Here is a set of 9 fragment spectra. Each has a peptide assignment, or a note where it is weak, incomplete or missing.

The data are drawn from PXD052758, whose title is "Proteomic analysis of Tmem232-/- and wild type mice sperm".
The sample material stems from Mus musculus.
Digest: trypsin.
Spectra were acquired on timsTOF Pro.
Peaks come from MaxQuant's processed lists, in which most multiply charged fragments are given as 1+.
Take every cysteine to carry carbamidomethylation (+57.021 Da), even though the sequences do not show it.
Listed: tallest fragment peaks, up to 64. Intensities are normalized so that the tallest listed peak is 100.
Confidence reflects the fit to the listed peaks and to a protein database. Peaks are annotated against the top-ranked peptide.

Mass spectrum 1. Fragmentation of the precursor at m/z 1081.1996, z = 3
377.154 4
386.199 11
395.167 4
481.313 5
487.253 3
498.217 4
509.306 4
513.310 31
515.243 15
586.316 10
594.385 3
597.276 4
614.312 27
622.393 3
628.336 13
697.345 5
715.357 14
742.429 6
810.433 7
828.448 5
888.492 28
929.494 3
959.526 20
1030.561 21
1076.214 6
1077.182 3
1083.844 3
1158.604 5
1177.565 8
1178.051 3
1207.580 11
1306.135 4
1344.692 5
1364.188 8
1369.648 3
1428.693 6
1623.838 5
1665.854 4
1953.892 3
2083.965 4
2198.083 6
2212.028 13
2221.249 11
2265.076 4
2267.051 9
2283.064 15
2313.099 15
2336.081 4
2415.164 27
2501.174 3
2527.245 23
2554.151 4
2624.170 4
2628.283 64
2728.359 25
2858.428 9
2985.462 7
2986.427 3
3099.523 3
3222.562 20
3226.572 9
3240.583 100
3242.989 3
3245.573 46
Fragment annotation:
513.310	y4
628.336	y5 +D
888.492	y7 +FL
959.526	y8 +A
1030.561	y9 +A
1158.604	y10 +Q
1344.692	y11 +W
2198.083	y18
2313.099	y19 +D
1207.580	y20²⁺ +T
2527.245	y21 +L
2628.283	y22 +T
1364.188	y23²⁺ +V
1428.693	y24²⁺ +E
386.199	b4
515.243	b5 +E
614.312	b6 +V
715.357	b7 +T
828.448	b8 +L
929.494	b9 +T
1623.838	b15
2083.965	b18 +NCW
2212.028	b19 +Q
2283.064	b20 +A
1177.565	b21²⁺ +A
2501.174	b22 +F
1306.135	y22-NH3²⁺
498.217	b5-NH3
597.276	b6-NH3
697.345	b7-H2O
810.433	b8-H2O
2265.076	b20-H2O
2336.081	b21-H2O
487.253	a5
586.316	a6
Sequence: SGLQEVTLTDEVTHLNCWQAAFLDPQLR, confident, 99%

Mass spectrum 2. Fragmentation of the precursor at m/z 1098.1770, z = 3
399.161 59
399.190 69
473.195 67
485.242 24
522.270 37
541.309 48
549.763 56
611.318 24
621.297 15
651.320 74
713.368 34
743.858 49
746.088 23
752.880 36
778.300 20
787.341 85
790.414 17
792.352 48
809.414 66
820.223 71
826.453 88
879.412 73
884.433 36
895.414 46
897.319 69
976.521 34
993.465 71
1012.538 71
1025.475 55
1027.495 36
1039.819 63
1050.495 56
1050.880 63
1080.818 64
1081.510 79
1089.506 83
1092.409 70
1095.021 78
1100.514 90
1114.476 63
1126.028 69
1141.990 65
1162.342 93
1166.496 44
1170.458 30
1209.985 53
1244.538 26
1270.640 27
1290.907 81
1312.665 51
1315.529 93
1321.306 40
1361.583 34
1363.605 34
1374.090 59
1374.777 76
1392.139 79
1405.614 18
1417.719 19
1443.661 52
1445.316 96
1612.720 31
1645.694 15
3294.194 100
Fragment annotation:
879.412	y11
1244.538	y14 +MSF
787.341	y18²⁺
713.368	b10
826.453	b11 +L
1012.538	b13 +SV
1270.640	b17
1417.719	b18 +F
Sequence: GGGGLGLGSGLSVGGSGFSAGSSQGGMSFGSGGGSGSSVK, possible, 60%

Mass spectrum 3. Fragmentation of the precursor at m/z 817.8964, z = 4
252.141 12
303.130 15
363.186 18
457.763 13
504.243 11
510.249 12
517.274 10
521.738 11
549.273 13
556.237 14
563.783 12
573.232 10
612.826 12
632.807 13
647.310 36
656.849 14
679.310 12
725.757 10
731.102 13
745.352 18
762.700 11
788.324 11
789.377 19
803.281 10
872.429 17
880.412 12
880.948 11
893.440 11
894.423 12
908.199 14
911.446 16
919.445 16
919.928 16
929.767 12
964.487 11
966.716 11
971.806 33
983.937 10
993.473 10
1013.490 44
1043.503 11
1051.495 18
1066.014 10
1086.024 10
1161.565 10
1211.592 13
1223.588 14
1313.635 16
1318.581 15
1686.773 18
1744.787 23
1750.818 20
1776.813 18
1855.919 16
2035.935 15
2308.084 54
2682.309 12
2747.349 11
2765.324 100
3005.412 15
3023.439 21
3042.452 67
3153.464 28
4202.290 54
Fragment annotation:
363.186	y3 +ESK
510.249	y4 +F
647.310	y5 +H
563.783	y9²⁺
1686.773	y15
1086.024	y19²⁺
2308.084	y20 +H
893.440	y24³⁺
2765.324	y25 +S
504.243	b4
919.928	y17-H2O²⁺
2747.349	y25-H2O
3023.439	y27-H2O
Sequence: VQEFSSGLLHWQLGGGDTTEHIQTHFESK, probable, 90%

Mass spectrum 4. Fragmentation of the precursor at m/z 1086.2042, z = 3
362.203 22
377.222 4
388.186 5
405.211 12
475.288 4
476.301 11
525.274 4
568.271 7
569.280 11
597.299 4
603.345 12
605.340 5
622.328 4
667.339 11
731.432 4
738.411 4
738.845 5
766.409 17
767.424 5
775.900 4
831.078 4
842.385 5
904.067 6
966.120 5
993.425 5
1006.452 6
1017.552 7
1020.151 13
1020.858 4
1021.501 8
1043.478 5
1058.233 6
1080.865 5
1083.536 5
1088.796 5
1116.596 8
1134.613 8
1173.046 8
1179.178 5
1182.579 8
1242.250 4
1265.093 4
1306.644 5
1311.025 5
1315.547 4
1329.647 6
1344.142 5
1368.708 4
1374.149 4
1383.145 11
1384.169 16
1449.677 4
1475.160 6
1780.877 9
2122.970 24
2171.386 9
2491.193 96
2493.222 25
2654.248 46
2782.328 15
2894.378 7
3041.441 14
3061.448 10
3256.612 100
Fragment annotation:
597.299	y4
568.271	y8²⁺
2122.970	y16
2491.193	y20
2654.248	y21 +Y
2782.328	y22 +Q
1020.151	y24³⁺ +YL
362.203	b3 +VVY
475.288	b4 +L
603.345	b5 +Q
766.409	b6 +Y
1134.613	b10
1368.708	b12 +PH
1383.145	y22-NH3²⁺
3041.441	y24-NH3
1116.596	b10-H2O
1182.579	b20-H2O²⁺
738.411	a6
405.211	internal YLQ
Sequence: VVYLQYPSLAPHHQCSQLFLYDWYTK, probable, 90%

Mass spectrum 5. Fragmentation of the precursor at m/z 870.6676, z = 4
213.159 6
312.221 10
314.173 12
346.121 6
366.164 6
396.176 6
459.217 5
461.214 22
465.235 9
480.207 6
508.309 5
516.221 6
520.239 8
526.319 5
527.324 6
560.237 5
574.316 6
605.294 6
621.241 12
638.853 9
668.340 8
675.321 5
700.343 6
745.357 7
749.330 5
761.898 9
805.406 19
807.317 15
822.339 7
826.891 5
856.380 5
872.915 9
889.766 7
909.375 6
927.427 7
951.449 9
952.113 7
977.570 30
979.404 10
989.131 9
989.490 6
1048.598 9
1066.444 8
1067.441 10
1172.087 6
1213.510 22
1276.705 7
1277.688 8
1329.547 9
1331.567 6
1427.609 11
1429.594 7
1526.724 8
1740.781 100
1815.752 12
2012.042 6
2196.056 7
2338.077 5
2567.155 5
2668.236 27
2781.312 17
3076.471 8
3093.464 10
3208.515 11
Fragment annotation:
668.340	y6
805.406	y7 +H
927.427	y24³⁺
3093.464	y27 +ELA
3208.515	y28 +D
516.221	b5
700.343	b7 +LA
3076.471	y27-NH3
Sequence: GLTDELALVDNNEEKMKGETMDLQHGSVFMK, possible, 60%

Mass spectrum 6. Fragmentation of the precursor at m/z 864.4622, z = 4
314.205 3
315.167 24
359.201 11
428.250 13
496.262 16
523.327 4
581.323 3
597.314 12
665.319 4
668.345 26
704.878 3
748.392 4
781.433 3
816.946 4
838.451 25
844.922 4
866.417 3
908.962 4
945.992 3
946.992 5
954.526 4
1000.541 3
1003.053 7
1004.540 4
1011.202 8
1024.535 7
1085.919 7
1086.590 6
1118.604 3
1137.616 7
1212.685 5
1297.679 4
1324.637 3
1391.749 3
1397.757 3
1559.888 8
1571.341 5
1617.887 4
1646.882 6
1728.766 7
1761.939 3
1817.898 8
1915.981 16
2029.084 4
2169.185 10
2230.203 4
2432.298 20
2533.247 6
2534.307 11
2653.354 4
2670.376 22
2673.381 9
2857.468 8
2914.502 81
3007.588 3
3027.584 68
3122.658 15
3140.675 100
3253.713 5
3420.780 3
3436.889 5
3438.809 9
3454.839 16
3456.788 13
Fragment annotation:
359.201	y3 +PSR
496.262	y4 +H
597.314	y5 +T
668.345	y6 +A
781.433	y7 +L
838.451	y8 +G
1024.535	y9 +W
1137.616	y10 +L
844.922	y15²⁺
908.962	y16²⁺ +Q
1915.981	y17 +V
2029.084	y18 +L
2534.307	y23
2857.468	y26 +SVH
2914.502	y27 +G
3027.584	y28 +L
3140.675	y29 +L
3253.713	y30 +I
315.167	b3 +NSI
428.250	b4 +L
2653.354	y24-H2O
3122.658	y29-H2O
523.327	b5-H2O
581.323	b6-NH3
1004.540	b10-H2O
704.878	b14-H2O²⁺
1086.590	b21-NH3²⁺
3454.839	parent
314.205	internal SIL
Sequence: NSILLGSVHTGFSLLVQGHVEELWGLATHPSR, confident, 99%

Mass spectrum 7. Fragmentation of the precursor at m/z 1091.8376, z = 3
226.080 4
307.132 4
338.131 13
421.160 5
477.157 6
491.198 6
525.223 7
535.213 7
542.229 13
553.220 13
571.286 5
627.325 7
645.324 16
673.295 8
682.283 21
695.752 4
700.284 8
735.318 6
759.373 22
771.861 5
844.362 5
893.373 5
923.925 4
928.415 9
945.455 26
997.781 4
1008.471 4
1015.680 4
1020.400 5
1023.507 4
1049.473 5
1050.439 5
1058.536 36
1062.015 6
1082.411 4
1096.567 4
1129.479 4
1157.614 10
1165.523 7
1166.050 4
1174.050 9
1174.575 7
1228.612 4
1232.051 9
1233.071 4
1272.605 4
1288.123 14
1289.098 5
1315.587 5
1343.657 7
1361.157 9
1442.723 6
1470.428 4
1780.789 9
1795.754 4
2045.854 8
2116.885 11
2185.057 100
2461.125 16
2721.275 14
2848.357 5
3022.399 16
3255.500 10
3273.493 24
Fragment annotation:
645.324	y5
759.373	y6 +N
945.455	y7 +W
1058.536	y8 +L
1157.614	y9 +V
1343.657	y11 +DA
1442.723	y12 +V
2461.125	y21
2721.275	y23 +FL
1361.157	y23²⁺
1008.471	y26³⁺ +SSQ
338.131	b3 +SYS
553.220	b5 +SQ
700.284	b6 +F
928.415	b8 +LD
2045.854	b18
2116.885	b19 +A
627.325	y5-H2O
535.213	b5-H2O
682.283	b6-H2O
1050.439	b19-NH3²⁺
3273.493	parent
Sequence: SYSSQFLDTYDAHNMAVDAVLWNPYHTK, probable, 90%

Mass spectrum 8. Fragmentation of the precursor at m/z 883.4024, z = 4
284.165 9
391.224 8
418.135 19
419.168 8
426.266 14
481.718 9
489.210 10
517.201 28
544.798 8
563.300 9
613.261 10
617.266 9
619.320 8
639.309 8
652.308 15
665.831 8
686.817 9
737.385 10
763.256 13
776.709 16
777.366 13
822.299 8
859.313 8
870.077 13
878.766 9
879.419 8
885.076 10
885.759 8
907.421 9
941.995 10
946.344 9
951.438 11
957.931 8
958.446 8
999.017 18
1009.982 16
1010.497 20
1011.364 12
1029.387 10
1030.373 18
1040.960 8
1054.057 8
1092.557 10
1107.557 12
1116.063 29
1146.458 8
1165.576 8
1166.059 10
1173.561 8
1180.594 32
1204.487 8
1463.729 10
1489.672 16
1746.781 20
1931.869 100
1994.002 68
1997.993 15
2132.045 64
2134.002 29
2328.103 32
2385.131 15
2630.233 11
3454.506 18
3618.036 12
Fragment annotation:
563.300	y5
958.446	y8 +HEE
652.308	y11²⁺ +IMT
1931.869	y16
2328.103	y20
776.709	y20³⁺
2385.131	y21 +G
859.313	b8
946.344	b9 +S
1146.458	b11 +TV
957.931	y16-NH3²⁺
1029.387	b10-H2O
Sequence: LDGMDDDPSTVGPVSIPDTEWIMTHEEHHAAK, probable, 90%

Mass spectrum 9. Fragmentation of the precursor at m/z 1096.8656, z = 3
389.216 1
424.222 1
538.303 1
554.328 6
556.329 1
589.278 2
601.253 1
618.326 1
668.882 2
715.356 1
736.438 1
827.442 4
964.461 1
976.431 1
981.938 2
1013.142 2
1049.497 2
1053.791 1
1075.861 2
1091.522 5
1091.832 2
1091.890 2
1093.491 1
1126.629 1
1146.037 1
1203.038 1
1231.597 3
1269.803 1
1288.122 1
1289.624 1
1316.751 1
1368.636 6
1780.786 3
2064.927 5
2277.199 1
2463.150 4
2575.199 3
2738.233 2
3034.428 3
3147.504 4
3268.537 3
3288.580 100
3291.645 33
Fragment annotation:
389.216	y3 +QNK
981.938	y18²⁺
1203.038	y22²⁺
2575.199	y24 +IG
1288.122	y24²⁺
1049.497	y29³⁺
554.328	b6
827.442	b8 +CI
424.222	b5-NH3
3288.580	parent
Sequence: AAIANLCIGDLITAIDGEDTSSM[Oxidation]THLEAQNK, possible, 60%